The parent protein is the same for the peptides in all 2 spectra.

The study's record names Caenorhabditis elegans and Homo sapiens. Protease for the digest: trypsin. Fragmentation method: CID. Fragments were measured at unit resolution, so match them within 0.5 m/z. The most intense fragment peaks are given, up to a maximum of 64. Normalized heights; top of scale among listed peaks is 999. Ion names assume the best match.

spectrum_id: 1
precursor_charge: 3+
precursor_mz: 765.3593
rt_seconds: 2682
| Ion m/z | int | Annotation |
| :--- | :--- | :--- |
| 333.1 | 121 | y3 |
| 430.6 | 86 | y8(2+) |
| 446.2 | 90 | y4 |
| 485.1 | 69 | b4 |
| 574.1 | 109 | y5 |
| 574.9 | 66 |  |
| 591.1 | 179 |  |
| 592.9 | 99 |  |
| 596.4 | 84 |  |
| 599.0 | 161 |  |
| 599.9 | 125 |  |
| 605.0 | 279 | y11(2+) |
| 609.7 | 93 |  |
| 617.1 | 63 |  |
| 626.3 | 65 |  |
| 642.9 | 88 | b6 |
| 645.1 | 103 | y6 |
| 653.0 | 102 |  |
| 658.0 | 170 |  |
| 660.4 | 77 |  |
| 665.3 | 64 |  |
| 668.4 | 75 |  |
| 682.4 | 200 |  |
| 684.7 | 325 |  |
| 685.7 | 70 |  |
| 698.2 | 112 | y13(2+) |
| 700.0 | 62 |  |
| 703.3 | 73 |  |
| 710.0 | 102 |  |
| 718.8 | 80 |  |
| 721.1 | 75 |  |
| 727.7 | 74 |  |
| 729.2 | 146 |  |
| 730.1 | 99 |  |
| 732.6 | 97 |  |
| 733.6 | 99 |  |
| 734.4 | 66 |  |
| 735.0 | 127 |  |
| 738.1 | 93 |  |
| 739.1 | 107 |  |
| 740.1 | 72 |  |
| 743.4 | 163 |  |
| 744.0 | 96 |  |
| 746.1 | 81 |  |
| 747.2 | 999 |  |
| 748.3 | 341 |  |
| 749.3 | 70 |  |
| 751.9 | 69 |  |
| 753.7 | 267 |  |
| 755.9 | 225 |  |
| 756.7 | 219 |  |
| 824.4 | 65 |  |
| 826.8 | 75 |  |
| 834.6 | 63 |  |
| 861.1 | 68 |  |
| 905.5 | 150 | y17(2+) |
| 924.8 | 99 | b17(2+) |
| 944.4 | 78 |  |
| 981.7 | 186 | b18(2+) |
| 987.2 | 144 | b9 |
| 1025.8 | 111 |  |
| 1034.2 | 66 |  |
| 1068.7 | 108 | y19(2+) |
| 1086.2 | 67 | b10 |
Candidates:
* SAYYGTEQSVYGQQSAQISAR | high

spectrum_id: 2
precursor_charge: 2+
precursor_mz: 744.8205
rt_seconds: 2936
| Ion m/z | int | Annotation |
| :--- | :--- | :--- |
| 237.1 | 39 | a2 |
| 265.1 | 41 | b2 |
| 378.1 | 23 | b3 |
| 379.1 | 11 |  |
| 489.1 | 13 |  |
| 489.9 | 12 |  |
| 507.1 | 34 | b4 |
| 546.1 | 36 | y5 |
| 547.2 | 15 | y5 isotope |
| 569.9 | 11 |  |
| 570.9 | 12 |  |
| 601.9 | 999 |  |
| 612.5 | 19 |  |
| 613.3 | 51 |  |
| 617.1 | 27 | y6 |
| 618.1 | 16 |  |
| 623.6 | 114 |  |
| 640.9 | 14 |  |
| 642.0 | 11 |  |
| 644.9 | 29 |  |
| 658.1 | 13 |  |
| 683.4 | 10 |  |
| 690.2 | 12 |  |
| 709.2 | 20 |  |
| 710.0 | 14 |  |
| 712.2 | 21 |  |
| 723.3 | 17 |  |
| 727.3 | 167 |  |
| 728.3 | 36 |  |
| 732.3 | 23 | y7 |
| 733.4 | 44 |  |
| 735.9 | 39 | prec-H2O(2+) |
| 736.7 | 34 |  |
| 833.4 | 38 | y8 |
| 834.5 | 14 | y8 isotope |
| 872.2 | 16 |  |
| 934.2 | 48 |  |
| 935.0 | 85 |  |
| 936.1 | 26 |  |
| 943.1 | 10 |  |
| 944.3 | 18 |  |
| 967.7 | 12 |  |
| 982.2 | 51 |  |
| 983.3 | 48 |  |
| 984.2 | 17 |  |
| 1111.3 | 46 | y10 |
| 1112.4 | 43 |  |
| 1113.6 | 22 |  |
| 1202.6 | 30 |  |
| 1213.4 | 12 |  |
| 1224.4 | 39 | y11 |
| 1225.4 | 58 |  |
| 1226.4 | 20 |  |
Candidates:
* TYLEC[Methylthio]TDAGNVEK | high

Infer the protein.
Chitin-binding domain protein cbd-1 (cbd-1, O45599, Caenorhabditis elegans).

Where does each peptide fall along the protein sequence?
SAYYGTEQSVYGQQSAQISAR (541-561), TYLECTDAGNVEK (1046-1058).

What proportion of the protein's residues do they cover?
34 of 1319 residues, which is 3%.